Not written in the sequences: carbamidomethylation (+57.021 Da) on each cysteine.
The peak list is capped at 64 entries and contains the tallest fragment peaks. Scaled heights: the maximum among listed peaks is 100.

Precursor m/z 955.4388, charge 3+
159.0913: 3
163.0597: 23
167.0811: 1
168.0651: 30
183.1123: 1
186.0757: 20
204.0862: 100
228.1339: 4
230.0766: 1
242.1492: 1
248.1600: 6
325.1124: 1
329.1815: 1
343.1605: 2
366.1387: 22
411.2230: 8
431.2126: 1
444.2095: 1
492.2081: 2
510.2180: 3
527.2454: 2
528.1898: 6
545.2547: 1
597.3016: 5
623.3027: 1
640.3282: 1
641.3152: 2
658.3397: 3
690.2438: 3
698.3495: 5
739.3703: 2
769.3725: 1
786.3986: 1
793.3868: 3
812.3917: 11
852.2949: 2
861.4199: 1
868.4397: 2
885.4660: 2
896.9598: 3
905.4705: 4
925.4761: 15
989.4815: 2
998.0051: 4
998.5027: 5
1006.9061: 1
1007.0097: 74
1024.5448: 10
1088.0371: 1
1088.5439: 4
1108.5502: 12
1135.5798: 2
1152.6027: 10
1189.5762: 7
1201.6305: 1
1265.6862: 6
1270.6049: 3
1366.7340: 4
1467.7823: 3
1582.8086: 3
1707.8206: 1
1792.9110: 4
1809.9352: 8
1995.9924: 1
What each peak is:
| m/z | ion |
|---|---|
| 159.0913 | immonium W |
| 168.0651 | ox HexNAc-2H2O |
| 186.0757 | ox HexNAc-H2O |
| 204.0862 | ox HexNAc |
| 228.1339 | b_2 |
| 230.0766 | internal ND |
| 242.1492 | internal LQ |
| 248.1600 | y_2 |
| 329.1815 | internal LNT |
| 343.1605 | b_3 |
| 366.1387 | ox HexHexNAc |
| 411.2230 | y_3 |
| 431.2126 | internal DTTL |
| 444.2095 | b_4 |
| 527.2454 | b_5-H2O |
| 528.1898 | ox Hex2HexNAc |
| 545.2547 | b_5 |
| 597.3016 | y_4 |
| 640.3282 | b_6-H2O |
| 641.3152 | b_6-NH3 |
| 658.3397 | b_6 |
| 698.3495 | y_5 |
| 739.3703 | Y2+++ |
| 769.3725 | b_7-NH3 |
| 786.3986 | b_7 |
| 793.3868 | Y3+++ |
| 812.3917 | y_6 |
| 868.4397 | b_8-NH3 |
| 885.4660 | b_8 |
| 905.4705 | Y0++ |
| 925.4761 | y_7 |
| 1007.0097 | Y1++ |
| 1024.5448 | y_8 |
| 1108.5502 | Y2++ |
| 1135.5798 | y_9-NH3 |
| 1152.6027 | y_9 |
| 1189.5762 | Y3++ |
| 1265.6862 | y_10 |
| 1270.6049 | Y4++ |
| 1366.7340 | y_11 |
| 1467.7823 | y_12 |
| 1582.8086 | y_13 |
| 1809.9352 | Y0 |
Peptide call: LN[Glycan:HexNAc2Hex4]DTTLQVLNTWYTK (fairly confident)
Modified residues: an N-glycan of composition HexNAc2Hex4 on N2
Mass error: -2.2 ppm
Explained intensity: 86%
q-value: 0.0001
Measured neutral mass: 2863.295 Da
Residues whose order the peaks leave open: L1-N2, T14-K15

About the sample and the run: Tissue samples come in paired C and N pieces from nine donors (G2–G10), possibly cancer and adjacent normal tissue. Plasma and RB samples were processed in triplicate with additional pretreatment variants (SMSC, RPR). The peptides come from proteins digested with trypsin. The method of fragmentation was HCD.